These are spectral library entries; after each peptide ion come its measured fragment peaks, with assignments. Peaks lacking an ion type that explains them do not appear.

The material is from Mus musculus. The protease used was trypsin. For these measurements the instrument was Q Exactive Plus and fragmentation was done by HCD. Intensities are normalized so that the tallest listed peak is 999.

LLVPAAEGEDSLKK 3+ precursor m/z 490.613
m/z: 102.056, I: 79, annotation: imm(E)
m/z: 129.103, I: 394, annotation: y1-18
m/z: 130.087, I: 130, annotation: y1-17
m/z: 141.103, I: 299, annotation: int PA-28
m/z: 147.113, I: 240, annotation: y1
m/z: 169.098, I: 347, annotation: int PA
m/z: 169.134, I: 75, annotation: int VP-28
m/z: 173.129, I: 74, annotation: int SL-28
m/z: 197.129, I: 102, annotation: int VP
m/z: 199.181, I: 946, annotation: a2
m/z: 201.124, I: 75, annotation: int SL
m/z: 227.176, I: 999, annotation: b2
m/z: 240.135, I: 158, annotation: int PAA
m/z: 275.209, I: 78, annotation: y2
m/z: 326.244, I: 57, annotation: b3
m/z: 369.179, I: 92, annotation: int PAAE
m/z: 382.201, I: 100, annotation: y11(3+)
m/z: 475.325, I: 91, annotation: y4
m/z: 524.271, I: 79, annotation: y10(2+)
m/z: 563.791, I: 67, annotation: y11-18(2+)
m/z: 572.798, I: 916, annotation: y11(2+)
m/z: 590.352, I: 84, annotation: y5
m/z: 622.332, I: 152, annotation: y12(2+)
m/z: 776.418, I: 236, annotation: y7
m/z: 905.458, I: 138, annotation: y8
m/z: 976.498, I: 349, annotation: y9
m/z: 1047.535, I: 262, annotation: y10
m/z: 1144.584, I: 87, annotation: y11
Certainty: near certain, 99%

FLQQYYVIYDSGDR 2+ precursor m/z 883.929
m/z: 136.076, I: 533, annotation: imm(Y)
m/z: 175.119, I: 391, annotation: y1
m/z: 233.165, I: 641, annotation: a2
m/z: 242.151, I: 254, annotation: int LQ
m/z: 257.126, I: 416, annotation: int QQ
m/z: 261.160, I: 280, annotation: b2
m/z: 292.130, I: 66, annotation: int QY
m/z: 347.168, I: 97, annotation: y3
m/z: 370.208, I: 74, annotation: int LQQ
m/z: 389.220, I: 266, annotation: b3
m/z: 420.188, I: 97, annotation: int QQY
m/z: 434.201, I: 693, annotation: y4
m/z: 517.279, I: 104, annotation: b4
m/z: 549.227, I: 224, annotation: y5
m/z: 662.329, I: 104, annotation: b5-18
m/z: 680.342, I: 148, annotation: b5
m/z: 712.290, I: 622, annotation: y6
m/z: 744.838, I: 183, annotation: y12-18(2+)
m/z: 825.375, I: 763, annotation: y7
m/z: 924.444, I: 701, annotation: y8
m/z: 942.467, I: 78, annotation: b7
m/z: 1087.506, I: 999, annotation: y9
m/z: 1250.571, I: 817, annotation: y10
m/z: 1378.634, I: 550, annotation: y11
m/z: 1489.665, I: 138, annotation: y12-17
m/z: 1506.689, I: 181, annotation: y12
Certainty: near certain, 99%

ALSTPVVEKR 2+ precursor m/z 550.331
m/z: 84.045, I: 92, annotation: imm(E-18)
m/z: 84.082, I: 103, annotation: imm(K-17)
m/z: 86.097, I: 650, annotation: imm(L/I)
m/z: 102.056, I: 117, annotation: imm(E)
m/z: 157.134, I: 752, annotation: a2
m/z: 161.092, I: 61, annotation: int ST-28
m/z: 171.076, I: 90, annotation: int ST-18
m/z: 175.120, I: 294, annotation: y1
m/z: 185.129, I: 503, annotation: b2
m/z: 189.087, I: 53, annotation: int ST
m/z: 197.129, I: 45, annotation: int PV
m/z: 254.151, I: 134, annotation: b3-18
m/z: 258.147, I: 41, annotation: int EK
m/z: 272.160, I: 92, annotation: b3
m/z: 303.214, I: 155, annotation: y2
m/z: 355.198, I: 175, annotation: b4-18
m/z: 364.227, I: 387, annotation: y6(2+)
m/z: 414.751, I: 89, annotation: y7(2+)
m/z: 432.254, I: 68, annotation: y3
m/z: 449.262, I: 40, annotation: y8-18(2+)
m/z: 458.265, I: 115, annotation: y8(2+)
m/z: 514.809, I: 60, annotation: y9(2+)
m/z: 531.326, I: 82, annotation: y4
m/z: 541.319, I: 49, annotation: p-18(2+)
m/z: 630.396, I: 76, annotation: y5
m/z: 727.447, I: 999, annotation: y6
m/z: 828.495, I: 106, annotation: y7
m/z: 915.526, I: 512, annotation: y8
Certainty: near certain, 99%

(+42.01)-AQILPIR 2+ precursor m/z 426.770
m/z: 70.066, I: 40, annotation: imm(P)
m/z: 84.045, I: 159, annotation: imm(Q-17)
m/z: 86.061, I: 201, annotation: a1
m/z: 86.097, I: 300, annotation: imm(L/I)
m/z: 101.072, I: 741, annotation: imm(Q)
m/z: 114.056, I: 619, annotation: b1
m/z: 158.092, I: 14, annotation: y1-17
m/z: 175.119, I: 268, annotation: y1
m/z: 183.150, I: 47, annotation: int LP-28
m/z: 199.181, I: 25, annotation: int IL-28
m/z: 211.144, I: 48, annotation: int LP
m/z: 214.119, I: 113, annotation: a2
m/z: 227.176, I: 14, annotation: int IL
m/z: 242.114, I: 968, annotation: b2
m/z: 249.674, I: 30, annotation: y4(2+)
m/z: 271.176, I: 16, annotation: y2-17
m/z: 288.204, I: 30, annotation: y2
m/z: 327.203, I: 71, annotation: a3
m/z: 338.171, I: 23, annotation: b3-17
m/z: 355.198, I: 199, annotation: b3
m/z: 367.246, I: 28, annotation: y3-18
m/z: 368.230, I: 148, annotation: y3-17
m/z: 385.257, I: 999, annotation: y3
m/z: 417.764, I: 10, annotation: p-18(2+)
m/z: 480.328, I: 13, annotation: y4-18
m/z: 481.315, I: 39, annotation: y4-17
m/z: 498.341, I: 921, annotation: y4
m/z: 611.425, I: 786, annotation: y5
m/z: 722.457, I: 117, annotation: y6-17
m/z: 739.481, I: 34, annotation: y6
Certainty: near certain, 99%